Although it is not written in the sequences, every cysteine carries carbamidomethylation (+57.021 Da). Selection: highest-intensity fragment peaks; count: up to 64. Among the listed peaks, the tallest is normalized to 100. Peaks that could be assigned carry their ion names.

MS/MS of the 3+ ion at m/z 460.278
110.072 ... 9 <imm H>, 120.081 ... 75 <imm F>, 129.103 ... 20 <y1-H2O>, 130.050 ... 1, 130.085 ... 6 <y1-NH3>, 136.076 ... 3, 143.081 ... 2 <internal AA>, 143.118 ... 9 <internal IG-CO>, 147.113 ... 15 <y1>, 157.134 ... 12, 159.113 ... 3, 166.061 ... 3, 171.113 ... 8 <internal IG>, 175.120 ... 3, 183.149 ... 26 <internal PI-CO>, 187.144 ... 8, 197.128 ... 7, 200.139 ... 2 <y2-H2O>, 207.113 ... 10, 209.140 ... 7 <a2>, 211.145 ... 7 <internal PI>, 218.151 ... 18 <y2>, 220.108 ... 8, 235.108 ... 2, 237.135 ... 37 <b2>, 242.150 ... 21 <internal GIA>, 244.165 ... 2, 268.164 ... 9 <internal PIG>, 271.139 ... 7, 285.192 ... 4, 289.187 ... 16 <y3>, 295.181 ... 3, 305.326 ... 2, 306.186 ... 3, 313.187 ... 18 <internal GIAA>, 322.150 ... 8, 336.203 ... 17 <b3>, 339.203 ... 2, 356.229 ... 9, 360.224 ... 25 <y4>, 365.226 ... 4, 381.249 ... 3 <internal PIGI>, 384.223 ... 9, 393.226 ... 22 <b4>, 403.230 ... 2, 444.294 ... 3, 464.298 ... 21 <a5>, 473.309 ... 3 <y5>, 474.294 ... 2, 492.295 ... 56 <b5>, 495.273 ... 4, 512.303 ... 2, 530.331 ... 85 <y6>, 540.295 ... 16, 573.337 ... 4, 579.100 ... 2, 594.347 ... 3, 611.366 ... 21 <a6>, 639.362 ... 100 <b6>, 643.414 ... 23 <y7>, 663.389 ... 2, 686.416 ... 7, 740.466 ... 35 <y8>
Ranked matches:
#1 VHVGVFPIGIAAAK (firm, 99%)
Molecular formula: C66H107N17O15; Matched intensity: 82%; Source protein: Uncharacterized protein (BJF96_g8977, A0A2J8BSG9); Protein positions: 417-430; Organism: Verticillium dahliae; Order not fixed by the main ion series: V1-H2

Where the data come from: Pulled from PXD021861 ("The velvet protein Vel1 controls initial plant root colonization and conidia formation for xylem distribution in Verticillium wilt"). The sample comes from Verticillium dahliae JR2. Recorded for this sample: strain: JR2; material: mycelium; medium: potato dextrose medium; time: 72 h growth; extract: GFP-Trap affinity pull-down. Digest: trypsin. Mass spectrometer: Q Exactive HF. Note that fragments of known charge are reported as if singly charged.